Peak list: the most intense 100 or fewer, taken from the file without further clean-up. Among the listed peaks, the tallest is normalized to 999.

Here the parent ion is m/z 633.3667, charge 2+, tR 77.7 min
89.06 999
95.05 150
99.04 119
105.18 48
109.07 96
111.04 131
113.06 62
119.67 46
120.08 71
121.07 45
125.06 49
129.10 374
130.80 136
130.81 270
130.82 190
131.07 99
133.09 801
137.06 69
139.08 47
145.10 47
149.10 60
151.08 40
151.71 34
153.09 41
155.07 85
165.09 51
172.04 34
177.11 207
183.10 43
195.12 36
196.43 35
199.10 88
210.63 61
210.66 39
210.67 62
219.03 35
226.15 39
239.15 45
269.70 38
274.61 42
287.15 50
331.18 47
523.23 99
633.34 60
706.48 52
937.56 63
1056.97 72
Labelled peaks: no ion series assigned
Sequence: no confident match
Observed mass: 1264.719 Da

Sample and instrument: Species sampled: Homo sapiens. The study sought tumor-specific antigens for an anti-leukemia vaccine by deep profiling of MHC class I-presented peptides from primary acute myeloid leukemia samples of 19 patients. Immunopeptidomes were searched against personalized canonical proteomes derived from each patient's RNA sequencing. One patient sample was expanded as a xenograft tumor in immunodeficient mice. Recorded for this sample: material: leukemic blasts; clinical group: acute myeloid leukemia; extract: MHC class I peptides. Peptides analyzed as is, no protease digest. These spectra were measured on Q Exactive HF.